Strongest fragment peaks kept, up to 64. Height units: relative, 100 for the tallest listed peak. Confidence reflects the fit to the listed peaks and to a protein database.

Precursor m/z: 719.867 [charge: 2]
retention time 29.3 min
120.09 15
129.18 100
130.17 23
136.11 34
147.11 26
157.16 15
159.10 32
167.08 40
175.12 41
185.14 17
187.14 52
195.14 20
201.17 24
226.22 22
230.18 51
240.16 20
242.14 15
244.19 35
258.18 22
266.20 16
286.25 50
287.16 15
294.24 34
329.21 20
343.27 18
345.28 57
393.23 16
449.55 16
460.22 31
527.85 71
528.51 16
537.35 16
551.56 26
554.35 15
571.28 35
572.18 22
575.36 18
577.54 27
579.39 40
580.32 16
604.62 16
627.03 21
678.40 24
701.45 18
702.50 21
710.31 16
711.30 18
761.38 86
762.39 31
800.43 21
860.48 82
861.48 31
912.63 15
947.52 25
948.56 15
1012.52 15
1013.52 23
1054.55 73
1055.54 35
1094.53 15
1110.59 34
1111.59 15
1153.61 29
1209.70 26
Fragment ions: 175.12 y1; 345.28 y3; 460.22 y4; 575.36 y5; 761.38 y7; 860.48 y8; 1054.55 y9; 527.85 y9^2; 1153.61 y10; 577.54 y10^2; 627.03 y11^2; 187.14 b2; 286.25 b3; 579.39 b5; 678.40 b6; 1094.53 b10; 157.16 y1-H2O; 159.10 a2; 258.18 a3; 580.32 b5 13C; 762.39 y7 13C; 861.48 y8 13C; 1055.54 y9 13C
Candidate peptides:
#1 SVVVH[+57.0215]VGEDDLGR - 90%
Mods: carbamidomethylation on H5; Explained intensity: 48%; Cleavages seen: 9 of 12; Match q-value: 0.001; Protein match: Superoxide dismutase [Cu-Zn] (A0A913WXK9); Precursor neutral mass: 1437.719 Da

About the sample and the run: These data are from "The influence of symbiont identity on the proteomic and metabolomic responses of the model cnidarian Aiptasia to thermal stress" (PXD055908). Sample: Exaiptasia diaphana. Proteolysis: trypsin. Spectra from Orbitrap Fusion Lumos, fragmentation method HCD. Expect fragment mass errors of up to 0.5 m/z.